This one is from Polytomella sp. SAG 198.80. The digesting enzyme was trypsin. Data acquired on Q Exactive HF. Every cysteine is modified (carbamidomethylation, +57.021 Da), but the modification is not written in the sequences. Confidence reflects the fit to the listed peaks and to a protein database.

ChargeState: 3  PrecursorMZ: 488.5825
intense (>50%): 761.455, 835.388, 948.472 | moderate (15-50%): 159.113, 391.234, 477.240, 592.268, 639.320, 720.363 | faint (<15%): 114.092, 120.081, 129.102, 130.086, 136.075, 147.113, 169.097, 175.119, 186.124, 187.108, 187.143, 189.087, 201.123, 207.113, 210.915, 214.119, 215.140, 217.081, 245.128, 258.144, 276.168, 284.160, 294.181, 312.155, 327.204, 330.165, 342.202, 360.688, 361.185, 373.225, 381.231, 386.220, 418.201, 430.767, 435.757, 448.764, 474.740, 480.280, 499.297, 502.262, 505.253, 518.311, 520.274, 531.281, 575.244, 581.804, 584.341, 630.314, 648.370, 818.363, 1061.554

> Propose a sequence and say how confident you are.
SVDTLLDKDSNTR
Conf.: 99%

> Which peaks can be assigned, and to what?
  835.388 y7
  948.472 y8
  720.363 y6
  592.268 y5
  639.320 y11 2+
  477.240 y4
  159.113 a2
  1061.554 y9
  312.155 int(DTL-H2O)
  474.740 y8 2+
  630.314 y11-H2O 2+
  531.281 y9 2+
  581.804 y10 2+
  418.201 y7 2+
  818.363 y7-NH3
  217.081 int(DT)
  187.108 b2
  330.165 int(DTL)
  575.244 y5-NH3
  175.119 y1
  169.097 b2-H2O
  189.087 int(DT-CO)
  187.143 int(TL-CO)
  360.688 y6 2+
  215.140 int(TL)
  342.202 int(LLD)
  276.168 y2

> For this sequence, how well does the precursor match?
The calculated m/z comes out at 488.5827, for an error of -0.5 ppm.

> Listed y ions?
y1, y2, y4, y5, y6, y7, y8, y9, y10 and y11.